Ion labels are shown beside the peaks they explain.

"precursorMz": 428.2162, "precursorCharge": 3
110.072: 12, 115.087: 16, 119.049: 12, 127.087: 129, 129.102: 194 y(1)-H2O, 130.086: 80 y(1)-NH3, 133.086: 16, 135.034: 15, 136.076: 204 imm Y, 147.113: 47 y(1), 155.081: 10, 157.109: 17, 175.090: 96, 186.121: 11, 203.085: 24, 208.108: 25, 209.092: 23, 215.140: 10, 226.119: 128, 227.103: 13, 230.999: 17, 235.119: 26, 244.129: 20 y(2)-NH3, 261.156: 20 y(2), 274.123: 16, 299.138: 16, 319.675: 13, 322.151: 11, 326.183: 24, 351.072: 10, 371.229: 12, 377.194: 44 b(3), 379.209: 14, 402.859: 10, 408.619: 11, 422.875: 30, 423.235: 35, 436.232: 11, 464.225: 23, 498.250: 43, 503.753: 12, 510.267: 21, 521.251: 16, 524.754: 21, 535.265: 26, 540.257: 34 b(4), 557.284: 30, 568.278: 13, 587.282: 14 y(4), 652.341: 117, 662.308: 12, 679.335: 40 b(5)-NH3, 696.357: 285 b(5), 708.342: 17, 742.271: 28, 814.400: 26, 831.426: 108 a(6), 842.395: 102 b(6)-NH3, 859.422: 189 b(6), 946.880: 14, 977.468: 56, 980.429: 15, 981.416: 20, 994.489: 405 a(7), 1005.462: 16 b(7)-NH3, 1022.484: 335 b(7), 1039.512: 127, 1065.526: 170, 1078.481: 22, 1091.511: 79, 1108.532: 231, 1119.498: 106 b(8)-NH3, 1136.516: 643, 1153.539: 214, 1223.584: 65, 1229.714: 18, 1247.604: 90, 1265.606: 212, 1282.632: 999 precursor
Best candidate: RGYYRYYNK
Certainty: secure, 99%
Molecular formula: C60H83N17O15
Monoisotopic mass: 1281.6255 Da
Intensity explained: 50%
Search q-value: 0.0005
Residues whose order the peaks leave open: R1-Y3
Further peaks fit a co-eluting peptide: AMAASPHAV (2+, m/z 427.71): b(2) 203.085, b(3) 274.123, y(3) 326.183, y(4) 423.235, y(5) 510.267, y(7) 652.341

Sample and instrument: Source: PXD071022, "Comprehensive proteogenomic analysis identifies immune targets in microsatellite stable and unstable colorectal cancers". Source species: Homo sapiens. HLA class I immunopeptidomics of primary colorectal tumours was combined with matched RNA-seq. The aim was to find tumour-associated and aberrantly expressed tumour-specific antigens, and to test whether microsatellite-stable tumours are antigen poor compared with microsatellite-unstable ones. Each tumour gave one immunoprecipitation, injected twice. Recorded for this sample: material: primary tumor tissue (colon); clinical group: colorectal adenocarcinoma; extract: HLA class I peptides (W6/32 immunoprecipitation). Protease treatment was omitted before the peptides were measured. Instrument: Orbitrap Ascend.